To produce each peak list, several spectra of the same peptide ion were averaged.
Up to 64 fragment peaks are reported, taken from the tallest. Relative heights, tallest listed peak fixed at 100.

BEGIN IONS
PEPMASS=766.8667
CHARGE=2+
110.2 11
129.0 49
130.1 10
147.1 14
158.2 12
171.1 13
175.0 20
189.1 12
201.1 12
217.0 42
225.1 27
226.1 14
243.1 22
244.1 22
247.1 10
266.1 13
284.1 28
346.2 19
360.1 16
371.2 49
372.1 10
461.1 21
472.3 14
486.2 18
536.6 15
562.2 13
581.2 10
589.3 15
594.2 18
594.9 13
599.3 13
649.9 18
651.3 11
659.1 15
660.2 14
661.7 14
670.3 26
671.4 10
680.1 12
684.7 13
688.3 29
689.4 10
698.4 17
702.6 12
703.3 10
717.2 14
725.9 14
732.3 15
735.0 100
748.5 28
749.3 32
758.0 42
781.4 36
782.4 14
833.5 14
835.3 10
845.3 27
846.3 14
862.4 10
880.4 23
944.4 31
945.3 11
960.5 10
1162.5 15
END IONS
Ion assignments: 147.1 y1+ | 284.1 y2+ | 371.2 y3+ | 486.2 y4+ | 599.3 y5+ | 698.4 y6+ | 845.3 y7+ | 944.4 y8+ | 217.0 b2+ | 346.2 b3+ | 461.1 b4+ | 589.3 b5+ | 688.3 b6+ | 835.3 b7+ | 1162.5 b10+ | 129.0 y1-H2O+ | 266.1 y2-H2O+ | 581.2 y5-H2O+ | 670.3 b6-H2O+ | 189.1 a2+ | 758.0 p-H2O++ | 110.2 H immonium | 372.1 y3+ iso1 | 671.4 b6-H2O+ iso1 | 689.4 b6+ iso1 | 846.3 y7+ iso1 | 945.3 y8+ iso1
Candidates, best first:
1) TDEDKVM[Oxidation]VLDSHK, confident, 99%
PTMs: oxidation on M7
Molecular formula: C63H105N17O25S
Calculated mass: 1531.7188 Da
Backbone bonds with an ion: 11 of 12

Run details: Sample source (organism): Zea mays. Dissociation method: HCD. Fragment tolerance: 0.5 m/z.